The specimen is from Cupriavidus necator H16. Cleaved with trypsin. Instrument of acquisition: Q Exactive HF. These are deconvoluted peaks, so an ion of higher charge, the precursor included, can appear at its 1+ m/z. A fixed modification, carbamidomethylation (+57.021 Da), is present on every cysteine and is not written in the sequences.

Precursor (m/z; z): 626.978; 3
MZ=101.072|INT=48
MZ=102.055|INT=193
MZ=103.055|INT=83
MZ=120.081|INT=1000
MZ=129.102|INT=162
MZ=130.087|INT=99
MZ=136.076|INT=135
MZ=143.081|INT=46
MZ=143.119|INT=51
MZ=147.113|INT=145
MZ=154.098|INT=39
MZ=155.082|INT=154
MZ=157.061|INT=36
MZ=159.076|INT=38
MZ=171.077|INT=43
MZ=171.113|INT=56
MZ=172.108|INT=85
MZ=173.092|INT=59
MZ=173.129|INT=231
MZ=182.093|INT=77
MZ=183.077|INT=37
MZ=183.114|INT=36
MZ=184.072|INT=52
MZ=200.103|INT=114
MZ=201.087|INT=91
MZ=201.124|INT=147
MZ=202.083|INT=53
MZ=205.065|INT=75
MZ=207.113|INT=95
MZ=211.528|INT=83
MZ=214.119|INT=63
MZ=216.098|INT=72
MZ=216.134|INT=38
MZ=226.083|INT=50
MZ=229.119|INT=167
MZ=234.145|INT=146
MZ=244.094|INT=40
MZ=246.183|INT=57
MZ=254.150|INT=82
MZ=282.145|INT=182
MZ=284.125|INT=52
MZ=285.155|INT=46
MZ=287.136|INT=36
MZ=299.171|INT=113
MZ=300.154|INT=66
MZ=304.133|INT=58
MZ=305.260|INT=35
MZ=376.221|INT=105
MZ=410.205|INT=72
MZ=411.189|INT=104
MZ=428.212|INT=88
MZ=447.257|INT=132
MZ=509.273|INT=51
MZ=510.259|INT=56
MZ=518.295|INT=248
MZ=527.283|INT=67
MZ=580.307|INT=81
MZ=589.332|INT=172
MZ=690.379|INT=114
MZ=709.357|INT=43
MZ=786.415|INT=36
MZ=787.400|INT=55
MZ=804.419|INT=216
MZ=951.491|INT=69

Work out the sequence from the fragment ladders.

The precursor appears at m/z 626.978 with charge 3+; its neutral mass is 1877.912 Da.

From the C-terminus, the y series, with water plus one proton (19.018) as its origin:
y1 147.113: +128.095 = K
y2 234.145: +87.032 = S
y4 376.221: +142.076 = maybe A + A
y5 447.257: +71.036 = A
y6 518.295: +71.038 = A
y7 589.332: +71.037 = A
y8 690.379: +101.047 = T
y9 804.419: +114.040 = N
y10 951.491: +147.072 = F
Remainder from the last y ion to MH+: 927.43 = a gap of unknown composition

b ladder from the N-terminus, baseline proton = 1.007:
b2 200.103: +199.096 = maybe A + Q; order not shown
b3 299.171: +99.068 = V
b4 428.212: +129.041 = E
b5 527.283: +99.071 = V

Between the cleavages of b 527.283 and y 951.491, by the precursor mass: 401.15 = a gap of unknown composition

So far the sequence reads {199.096}VEV{401.15}FNTAAA{142.076}SK, with masses in place of the unread parts.

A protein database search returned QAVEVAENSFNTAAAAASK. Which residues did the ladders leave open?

The gap of 199.096 is QA, calculated 199.096.
The gap of 401.15 is AENS, calculated 401.155.
The gap of 142.076 is AA, calculated 142.074.
Whole peptide: calculated 1877.912 Da, measured 1877.912.

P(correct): 99%
Annotation: 101.072 [a1]; 102.055 [imm E]; 120.081 [imm F]; 129.102 [y1-H2O]; 130.087 [y1-NH3]; 143.081 [int(AA)]; 143.119 [int(AV-CO)]; 147.113 [y1]; 155.082 [int(TA-H2O)]; 159.076 [int(AS)]; 171.113 [int(AV)]; 172.108 [a2]; 173.092 [int(TA)]; 182.093 [b2-H2O]; 183.077 [b2-NH3]; 184.072 [int(NS-H2O)]; 200.103 [b2]; 201.087 [int(AE)]; 201.124 [int(VE-CO)]; 202.083 [int(NS)]; 214.119 [int(AAA)]; 216.098 [int(NT)]; 216.134 [y2-H2O]; 226.083 [int(EN-H2O)]; 229.119 [int(VE)]; 234.145 [y2]; 244.094 [int(EN)]; 282.145 [b3-NH3]; 285.155 [int(AAAA)]; 287.136 [int(NTA)]; 299.171 [b3]; 300.154 [int(AVE)]; 376.221 [y4]; 410.205 [b4-H2O]; 411.189 [b4-NH3]; 428.212 [b4]; 447.257 [y5]; 509.273 [b5-H2O]; 510.259 [b5-NH3]; 518.295 [y6]; 527.283 [b5]; 580.307 [b6-H2O]; 589.332 [y7]; 690.379 [y8]; 709.357 [b7-H2O]; 786.415 [y9-H2O]; 787.400 [y9-NH3]; 804.419 [y9]; 951.491 [y10]